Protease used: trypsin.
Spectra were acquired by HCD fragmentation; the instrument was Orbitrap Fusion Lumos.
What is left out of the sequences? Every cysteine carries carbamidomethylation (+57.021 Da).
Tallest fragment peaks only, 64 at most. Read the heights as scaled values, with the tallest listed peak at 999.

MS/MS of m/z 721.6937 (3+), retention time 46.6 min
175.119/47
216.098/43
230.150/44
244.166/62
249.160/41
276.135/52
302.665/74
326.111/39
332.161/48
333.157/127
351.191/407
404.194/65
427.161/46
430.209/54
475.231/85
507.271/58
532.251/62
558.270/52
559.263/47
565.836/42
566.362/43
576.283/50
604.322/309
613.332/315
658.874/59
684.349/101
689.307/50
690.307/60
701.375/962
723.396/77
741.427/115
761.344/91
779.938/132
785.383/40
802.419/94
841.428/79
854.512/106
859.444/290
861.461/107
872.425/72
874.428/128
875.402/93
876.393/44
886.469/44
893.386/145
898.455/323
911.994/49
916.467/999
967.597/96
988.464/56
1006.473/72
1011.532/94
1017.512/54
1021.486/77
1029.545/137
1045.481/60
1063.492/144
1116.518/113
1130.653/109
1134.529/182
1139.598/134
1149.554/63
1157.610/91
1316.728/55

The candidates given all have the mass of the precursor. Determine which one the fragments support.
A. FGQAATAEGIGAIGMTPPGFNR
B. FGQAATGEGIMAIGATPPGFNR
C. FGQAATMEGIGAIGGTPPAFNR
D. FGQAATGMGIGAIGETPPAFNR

The answer is C.

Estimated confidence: 99%
Interpreted peaks: 175.119 -> y1, 216.098 -> GGT internal, 302.665 -> y5++, 333.157 -> b3, 351.191 -> y6++, 404.194 -> b4, 430.209 -> PAFN internal, 475.231 -> b5, 507.271 -> y4, 558.270 -> b6-H2O, 576.283 -> b6, 604.322 -> y5, 684.349 -> y6-NH3, 689.307 -> b7-H2O, 701.375 -> y6, 802.419 -> y7, 841.428 -> y8-H2O, 859.444 -> y8, 893.386 -> b9, 898.455 -> y9-H2O, 916.467 -> y9, 988.464 -> b10-H2O, 1006.473 -> b10, 1011.532 -> y10-H2O, 1029.545 -> y10, 1045.481 -> b11-H2O, 1063.492 -> b11, 1116.518 -> b12-H2O, 1134.529 -> b12, 1139.598 -> y12-H2O, 1157.610 -> y12